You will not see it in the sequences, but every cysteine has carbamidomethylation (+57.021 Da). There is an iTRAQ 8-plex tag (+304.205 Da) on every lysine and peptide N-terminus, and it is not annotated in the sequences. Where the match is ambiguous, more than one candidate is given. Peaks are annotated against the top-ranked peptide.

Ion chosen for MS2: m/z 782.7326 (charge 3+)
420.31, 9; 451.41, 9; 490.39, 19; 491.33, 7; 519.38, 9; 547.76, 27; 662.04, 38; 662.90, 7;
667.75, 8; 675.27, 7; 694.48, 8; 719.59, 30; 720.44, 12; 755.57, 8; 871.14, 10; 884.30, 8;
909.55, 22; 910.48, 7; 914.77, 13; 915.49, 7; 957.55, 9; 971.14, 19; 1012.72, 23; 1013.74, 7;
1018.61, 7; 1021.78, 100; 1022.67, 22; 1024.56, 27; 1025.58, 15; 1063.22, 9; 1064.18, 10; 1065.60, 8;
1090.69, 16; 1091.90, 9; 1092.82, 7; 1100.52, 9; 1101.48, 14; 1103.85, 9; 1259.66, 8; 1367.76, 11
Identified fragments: 451.41: y(1), 694.48: y(3), 490.39: y(5)^2+, 662.04: y(8)^2+, 719.59: y(9)^2+, 871.14: y(12)^2+, 914.77: y(13)^2+, 971.14: y(14)^2+, 519.38: b(2), 909.55: b(6), 1024.56: b(7), 1367.76: b(10), 884.30: b(13)^2+, 675.27: b(10)-H2O^2+, 547.76: y(6)^2+ or y(11)^3+, 910.48: b(6) isotope, 1025.58: b(7) isotope
Sequences that fit:
- TLSTSDDVEDRENEK (99%)
Modified residues: only the fixed ones
Calculated mass: 2345.1808 Da
Precursor error: -2.1 ppm
Backbone bonds with an ion: 9 of 14
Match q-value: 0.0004
From protein: Exocyst complex component 4 (Exoc4, Q62824)
Location: 30-44
Precursor neutral mass: 2345.176 Da

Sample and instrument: The sample under study is from Rattus rattus. Experimental condition: material: INS-1E insulinoma cells; strain: INS-1E. The proteins underwent trypsin digestion. Instrument: LTQ Orbitrap Velos; fragmentation: CID. Fragment tolerance: 0.5 m/z.